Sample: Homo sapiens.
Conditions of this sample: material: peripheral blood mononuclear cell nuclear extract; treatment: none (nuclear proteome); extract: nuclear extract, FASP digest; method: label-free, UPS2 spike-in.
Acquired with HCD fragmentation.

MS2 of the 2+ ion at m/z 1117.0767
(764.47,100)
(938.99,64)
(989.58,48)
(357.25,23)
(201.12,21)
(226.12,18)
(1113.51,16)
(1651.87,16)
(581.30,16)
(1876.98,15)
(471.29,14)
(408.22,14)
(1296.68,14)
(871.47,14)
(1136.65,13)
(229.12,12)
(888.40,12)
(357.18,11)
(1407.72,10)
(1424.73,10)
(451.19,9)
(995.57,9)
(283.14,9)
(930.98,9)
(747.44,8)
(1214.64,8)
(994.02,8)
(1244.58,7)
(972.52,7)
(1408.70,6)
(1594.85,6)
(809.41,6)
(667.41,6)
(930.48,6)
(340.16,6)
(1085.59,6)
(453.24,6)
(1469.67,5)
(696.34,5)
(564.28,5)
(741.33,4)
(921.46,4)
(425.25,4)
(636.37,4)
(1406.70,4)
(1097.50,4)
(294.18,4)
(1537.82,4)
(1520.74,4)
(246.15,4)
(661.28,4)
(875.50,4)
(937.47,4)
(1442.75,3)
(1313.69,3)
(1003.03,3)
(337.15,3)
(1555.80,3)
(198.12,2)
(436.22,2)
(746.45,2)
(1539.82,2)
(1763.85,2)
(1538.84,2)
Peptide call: DIQPQGGLQC[Carbamidomethyl]FPQPPVNPLK
How sure: 99%
Mods: carbamidomethylation on C10; Elemental formula: C100H157N27O29S; Precursor mass error: +1.2 ppm; Cleavages seen: 13 of 19; Measured neutral mass: 2232.139 Da
Assigned peaks:
- 357.25: y(3)
- 471.29: y(4)
- 667.41: y(6)
- 764.47: y(7)
- 989.58: y(9)
- 1136.65: y(10)
- 1296.68: y(11)
- 1424.73: y(12)
- 1537.82: y(13)
- 1594.85: y(14)
- 1651.87: y(15)
- 1876.98: y(17)
- 938.99: y(17)++
- 1003.03: y(18)++
- 229.12: b(2)
- 357.18: b(3)
- 696.34: b(7)
- 809.41: b(8)
- 937.47: b(9)
- 1097.50: b(10)
- 1244.58: b(11)
- 1469.67: b(13)
- 747.44: y(7)-NH3
- 875.50: y(8)-NH3
- 1407.72: y(12)-NH3
- 930.48: y(17)-NH3++
- 436.22: b(4)-H2O
- 564.28: b(5)-H2O
- 201.12: a(2)
- 198.12: internal QP-CO
- 226.12: internal QP
- 283.14: internal PQG
- 294.18: internal PPV
- 340.16: internal PQGG
- 408.22: internal PPVN
- 453.24: internal PQGGL
- 581.30: internal PQGGLQ
- 930.98: y(17)-NH3++ isotope